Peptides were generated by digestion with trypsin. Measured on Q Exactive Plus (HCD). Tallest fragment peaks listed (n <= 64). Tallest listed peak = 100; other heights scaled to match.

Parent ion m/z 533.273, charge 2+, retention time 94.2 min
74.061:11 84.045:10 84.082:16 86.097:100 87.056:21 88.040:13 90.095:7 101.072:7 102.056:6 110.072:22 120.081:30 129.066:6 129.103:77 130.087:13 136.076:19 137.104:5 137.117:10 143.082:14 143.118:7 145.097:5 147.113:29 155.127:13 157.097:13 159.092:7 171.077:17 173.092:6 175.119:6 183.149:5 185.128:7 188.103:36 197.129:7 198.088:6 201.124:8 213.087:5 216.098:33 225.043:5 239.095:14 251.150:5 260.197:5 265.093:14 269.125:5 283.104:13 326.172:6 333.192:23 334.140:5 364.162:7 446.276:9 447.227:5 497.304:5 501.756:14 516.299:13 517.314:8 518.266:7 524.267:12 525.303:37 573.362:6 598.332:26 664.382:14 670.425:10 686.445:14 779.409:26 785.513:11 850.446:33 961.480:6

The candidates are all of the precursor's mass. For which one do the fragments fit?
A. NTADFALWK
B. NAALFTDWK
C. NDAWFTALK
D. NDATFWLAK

A
Matching the b and y ions to the spectrum gives 8 for A, 2 for B, 2 for C and 3 for D.

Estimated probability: 99%
Ion assignments: 74.061 Imm-T, 84.082 Imm-K-NH3, 86.097 Imm-L/I, 87.056 a1, 88.040 Imm-D, 120.081 Imm-F, 129.103 y1-H2O, 130.087 y1-NH3, 145.097 TA-CO internal, 147.113 y1, 159.092 Imm-W, 173.092 TA internal, 185.128 AL internal, 188.103 a2, 198.088 b2-H2O, 216.098 b2, 269.125 b3-H2O, 333.192 y2, 334.140 ADF internal, 446.276 y3, 447.227 DFAL internal, 517.314 y4, 524.267 p-H2O^2, 664.382 y5, 779.409 y6, 850.446 y7